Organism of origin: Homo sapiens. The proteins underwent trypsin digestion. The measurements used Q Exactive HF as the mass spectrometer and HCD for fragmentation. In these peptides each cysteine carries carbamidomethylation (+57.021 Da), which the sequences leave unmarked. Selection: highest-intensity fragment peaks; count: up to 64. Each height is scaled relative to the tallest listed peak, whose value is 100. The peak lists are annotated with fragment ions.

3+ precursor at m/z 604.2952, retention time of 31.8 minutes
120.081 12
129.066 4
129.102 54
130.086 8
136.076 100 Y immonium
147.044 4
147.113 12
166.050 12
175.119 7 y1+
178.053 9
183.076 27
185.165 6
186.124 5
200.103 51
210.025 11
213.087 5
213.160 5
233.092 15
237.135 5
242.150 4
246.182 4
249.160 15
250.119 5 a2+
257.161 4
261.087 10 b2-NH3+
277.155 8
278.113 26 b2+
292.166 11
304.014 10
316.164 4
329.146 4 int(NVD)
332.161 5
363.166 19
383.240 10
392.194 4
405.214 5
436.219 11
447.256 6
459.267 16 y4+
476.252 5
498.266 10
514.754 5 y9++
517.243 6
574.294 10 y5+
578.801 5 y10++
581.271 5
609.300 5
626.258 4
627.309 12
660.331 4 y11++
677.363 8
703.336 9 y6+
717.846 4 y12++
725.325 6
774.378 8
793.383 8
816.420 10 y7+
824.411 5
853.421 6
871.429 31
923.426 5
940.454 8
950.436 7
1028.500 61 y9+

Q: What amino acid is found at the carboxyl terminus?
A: Arginine, written R.

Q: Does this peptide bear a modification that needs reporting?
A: Negative.

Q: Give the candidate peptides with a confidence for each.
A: YNVDYKPDIEDGNLR [99%]

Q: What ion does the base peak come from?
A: Peak at m/z 136.076, assigned Y immonium: the immonium ion of tyrosine.

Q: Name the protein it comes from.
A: Piwi-like protein 3 (PIWIL3, Q7Z3Z3), residues 145 to 159.

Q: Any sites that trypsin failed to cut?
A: The peptide contains none.

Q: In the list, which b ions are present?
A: b2.